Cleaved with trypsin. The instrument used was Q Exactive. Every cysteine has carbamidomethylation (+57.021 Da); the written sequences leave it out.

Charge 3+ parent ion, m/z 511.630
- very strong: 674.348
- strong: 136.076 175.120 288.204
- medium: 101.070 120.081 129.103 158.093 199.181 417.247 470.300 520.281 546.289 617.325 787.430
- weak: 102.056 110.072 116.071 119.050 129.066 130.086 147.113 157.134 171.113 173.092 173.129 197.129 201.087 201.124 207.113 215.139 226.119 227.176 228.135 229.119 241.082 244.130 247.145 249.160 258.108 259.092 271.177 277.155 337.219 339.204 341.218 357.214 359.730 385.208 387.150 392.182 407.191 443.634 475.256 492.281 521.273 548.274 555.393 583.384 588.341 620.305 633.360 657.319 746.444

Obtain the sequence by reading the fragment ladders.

The precursor has m/z 511.630 and charge 3+, which gives a neutral mass of 1531.868 Da.

With water plus a proton (19.018) as the starting point, the y ladder from the C-terminus reads:
y1 175.120: +156.102 = R
y2 288.204: +113.084 = L/I
y3 417.247: +129.043 = E
y4 546.289: +129.042 = E
y5 617.325: +71.036 = A
y6 674.348: +57.023 = G
y7 787.430: +113.082 = L/I
From: last y ion; to: whole peptide (MH+); difference: 745.45 = a stretch that the mass alone does not identify

b series, N-terminal residue first, counted from a proton (1.007):
b2 227.176: +226.169 = perhaps L/I + L/I
b4 470.300: +243.124 = a gap consistent with D + K, or R + S
b5 583.384: +113.084 = L/I
b6 746.444: +163.060 = Y

The steps fix <226.169><243.124>LYLGAEELR, where a mass stands for residues that they leave open. L stands for leucine or isoleucine, which have the same mass.

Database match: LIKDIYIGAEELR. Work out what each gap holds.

226.169 = LI (calculated 226.168)
243.124 = KD (calculated 243.122)
Peptide mass: 1531.861 Da (calculated).

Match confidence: 99%
Peak assignments:
mz,ion
101.070,int. GA-CO
102.056,immonium E
129.066,int. GA
136.076,immonium Y
158.093,y(1)-NH3
171.113,int. IG
173.092,int. AE-CO
175.120,y(1)
199.181,a(2)
201.087,int. AE
201.124,int. DI-CO
227.176,b(2)
229.119,int. DI
241.082,int. EE-H2O
244.130,int. KD
249.160,int. IY-CO
258.108,int. GAE
259.092,int. EE
271.177,y(2)-NH3
277.155,int. IY
288.204,y(2)
357.214,int. IKD
387.150,int. GAEE
392.182,int. DIY
417.247,y(3)
470.300,b(4)
520.281,int. KDIY
546.289,y(4)
583.384,b(5)
617.325,y(5)
657.319,y(6)-NH3
674.348,y(6)
746.444,b(6)
787.430,y(7)